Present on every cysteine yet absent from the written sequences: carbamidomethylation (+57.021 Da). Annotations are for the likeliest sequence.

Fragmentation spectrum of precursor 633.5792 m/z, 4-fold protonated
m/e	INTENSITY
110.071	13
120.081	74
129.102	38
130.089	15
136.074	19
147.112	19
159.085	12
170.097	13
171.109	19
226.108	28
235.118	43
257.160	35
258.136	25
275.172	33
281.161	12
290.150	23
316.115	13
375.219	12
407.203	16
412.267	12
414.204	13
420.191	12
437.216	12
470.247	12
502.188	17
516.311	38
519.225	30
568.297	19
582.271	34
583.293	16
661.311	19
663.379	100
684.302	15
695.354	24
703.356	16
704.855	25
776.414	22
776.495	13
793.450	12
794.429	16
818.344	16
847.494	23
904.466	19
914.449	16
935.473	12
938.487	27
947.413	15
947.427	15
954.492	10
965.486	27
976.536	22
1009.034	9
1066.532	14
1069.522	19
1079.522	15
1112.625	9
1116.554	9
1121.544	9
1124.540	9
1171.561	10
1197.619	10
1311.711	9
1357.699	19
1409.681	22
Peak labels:
147.11,y1
275.17,y2
516.31,y5
663.38,y6
847.49,y8
976.54,y9
519.23,b4
947.41,b8
704.86,b12 2+
1079.52,b19 2+
129.10,y1-H2O
130.09,y1-NH3
257.16,y2-H2O
502.19,b4-NH3
290.15,internal FAA
316.12,internal GEE
110.07,H immonium
120.08,F immonium
Possible peptides:
1. KM(ox)NELGEEVKPHFEAIFAAVQK (confidence 90%)
Elemental formula: C114H179N29O34S | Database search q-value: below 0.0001

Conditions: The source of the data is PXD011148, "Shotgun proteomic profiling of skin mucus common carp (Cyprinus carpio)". organism=Cyprinus carpio. Enzymatic digestion was performed using trypsin. Instrument = TripleTOF 5600.